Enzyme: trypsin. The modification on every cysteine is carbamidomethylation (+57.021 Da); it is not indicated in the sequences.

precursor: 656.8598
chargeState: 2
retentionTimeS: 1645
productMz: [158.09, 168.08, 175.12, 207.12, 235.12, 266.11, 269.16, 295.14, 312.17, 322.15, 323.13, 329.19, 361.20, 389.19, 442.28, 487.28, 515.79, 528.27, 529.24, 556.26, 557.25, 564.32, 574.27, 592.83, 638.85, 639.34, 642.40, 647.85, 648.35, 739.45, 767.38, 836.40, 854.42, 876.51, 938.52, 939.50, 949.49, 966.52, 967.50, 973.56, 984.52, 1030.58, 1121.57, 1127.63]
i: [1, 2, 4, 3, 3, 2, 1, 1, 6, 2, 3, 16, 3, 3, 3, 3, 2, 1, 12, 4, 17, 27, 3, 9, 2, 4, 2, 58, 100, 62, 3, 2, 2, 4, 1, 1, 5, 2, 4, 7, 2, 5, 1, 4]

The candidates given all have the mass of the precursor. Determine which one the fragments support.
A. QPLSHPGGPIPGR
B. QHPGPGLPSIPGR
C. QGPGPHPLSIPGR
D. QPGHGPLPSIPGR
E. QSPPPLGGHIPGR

QGPGPHPLSIPGR, choice C. Ion matches (b and y): 5 for A, 7 for B, 15 for C, 9 for D and 5 for E.

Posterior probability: 99%
Fragment ions:
a2: 158.09
b2-H2O: 168.08
y1: 175.12
internal PH-CO: 207.12
internal PH: 235.12
b3-NH3: 266.11
y3-NH3: 312.17
b4-H2O: 322.15
b4-NH3: 323.13
y3: 329.19
internal PGPH: 389.19
y4: 442.28
y9++: 487.28
y10++: 515.79
b6-H2O: 556.26
b6-NH3: 557.25
y11++: 564.32
b6: 574.27
y12++: 592.83
y6: 642.40
precursor-H2O++: 647.85
precursor-NH3++: 648.35
y7: 739.45
b8-NH3: 767.38
b9-NH3: 854.42
y8: 876.51
b10-H2O: 966.52
b10-NH3: 967.50
y9: 973.56
b10: 984.52
y10: 1030.58
b12-NH3: 1121.57
y11: 1127.63